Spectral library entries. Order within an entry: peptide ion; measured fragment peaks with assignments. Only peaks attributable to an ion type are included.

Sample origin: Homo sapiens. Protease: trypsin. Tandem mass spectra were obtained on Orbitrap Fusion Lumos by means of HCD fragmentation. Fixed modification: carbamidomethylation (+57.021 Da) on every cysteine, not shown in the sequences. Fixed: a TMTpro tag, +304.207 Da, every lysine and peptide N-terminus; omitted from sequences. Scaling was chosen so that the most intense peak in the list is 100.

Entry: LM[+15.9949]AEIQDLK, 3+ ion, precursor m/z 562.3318
1121.581;4 b7
920.572;4 y5
878.497;16 b5
814.499;4 b5-CH4SO
807.489;18 y4
790.463;12 y4-NH3
765.414;75 b4
737.420;7 a4
701.415;23 b4-CH4SO
679.431;39 y3
636.371;38 b3
572.372;5 b3-CH4SO
565.334;40 b2
564.404;35 y2
501.336;6 b2-CH4SO
451.320;100 y1
418.298;32 b1
395.243;10 y4-H2O++
390.303;5 a1
357.177;7 int. IQD
305.214;17 intact tag
244.093;15 int. QD
242.150;7 int. IQ
201.087;9 int. AE
How sure: 99%

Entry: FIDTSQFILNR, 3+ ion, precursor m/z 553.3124
790.456;33 y6
781.441;25 b4
680.394;84 b3
662.398;100 y5
565.367;51 b2
515.329;66 y4
452.283;90 b1
402.245;74 y3
175.119;27 y1
120.081;41 imm. F
How sure: 99%

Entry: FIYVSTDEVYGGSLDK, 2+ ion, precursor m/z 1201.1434
1574.785;32 y12
1359.718;36 b9 isotope
1358.714;34 b9
1259.648;44 b8
1192.638;27 p-NH3++
1130.601;33 b7
1043.568;50 y7
880.504;55 y6
827.500;58 b4
728.430;56 b3
700.434;21 a3
566.346;40 y2
565.367;78 b2
452.283;81 b1
451.320;100 y1
424.288;26 a1
305.214;31 intact tag
How sure: 99%

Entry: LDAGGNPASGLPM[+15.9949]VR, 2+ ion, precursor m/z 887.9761
1293.655;7 y14-CH4SO
1257.675;4 b11
1242.627;5 y13
1229.686;1 a11
1178.627;14 y13-CH4SO
1144.592;3 b10
1107.589;3 y12-CH4SO
1050.567;3 y11-CH4SO
1000.539;2 b8
943.502;5 y9
879.504;4 y9-CH4SO
855.977;100 p-CH4SO++
832.448;8 b6
661.382;1 b4
604.363;2 b3
576.368;6 a3
533.326;11 b2
505.332;4 a2
501.249;2 y4-NH3
454.277;2 y4-CH4SO
418.299;6 b1
390.304;3 a1
305.214;3 intact tag
175.119;3 y1
How sure: 99%